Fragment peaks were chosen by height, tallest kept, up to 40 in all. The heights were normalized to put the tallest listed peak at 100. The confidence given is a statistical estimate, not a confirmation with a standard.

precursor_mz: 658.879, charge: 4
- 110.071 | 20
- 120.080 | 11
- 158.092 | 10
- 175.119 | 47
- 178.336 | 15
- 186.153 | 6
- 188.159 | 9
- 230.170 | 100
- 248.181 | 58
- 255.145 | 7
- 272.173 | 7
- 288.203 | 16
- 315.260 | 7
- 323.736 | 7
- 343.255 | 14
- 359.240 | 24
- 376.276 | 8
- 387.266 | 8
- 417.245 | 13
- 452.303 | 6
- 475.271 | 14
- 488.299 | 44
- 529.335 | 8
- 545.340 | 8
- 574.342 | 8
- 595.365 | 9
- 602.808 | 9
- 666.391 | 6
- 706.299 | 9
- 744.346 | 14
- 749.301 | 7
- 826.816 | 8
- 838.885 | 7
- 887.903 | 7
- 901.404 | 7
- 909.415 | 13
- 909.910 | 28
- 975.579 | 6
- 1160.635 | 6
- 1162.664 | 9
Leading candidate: [TMT6plex]-SK[TMT6plex]VSDLTQAANK[TMT6plex]NNDALR
ID confidence: 90%
Mods: a TMT 6/10/11-plex tag on the N-terminus, a TMT 6/10/11-plex tag on K2 and a TMT 6/10/11-plex tag on K12
Theoretical neutral mass: 2631.4913 Da
Intensity explained: 43%
Neutral mass: 2631.487 Da
Order not fixed by the main ion series: S1-V3, S4-D5, L6-T7, Q8-D15
Fragment matches: y1-NH3+ 158.09; y1+ 175.12; cleaved tag 230.17; y2+ 288.20; y3+ 359.24; b3++ 387.27; b5++ 488.30; b7++ 595.37; b5+ 975.58

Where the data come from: The sample was taken from Homo sapiens. The sample was digested using trypsin. The instrument was TripleTOF 5600, and the fragmentation method was HCD.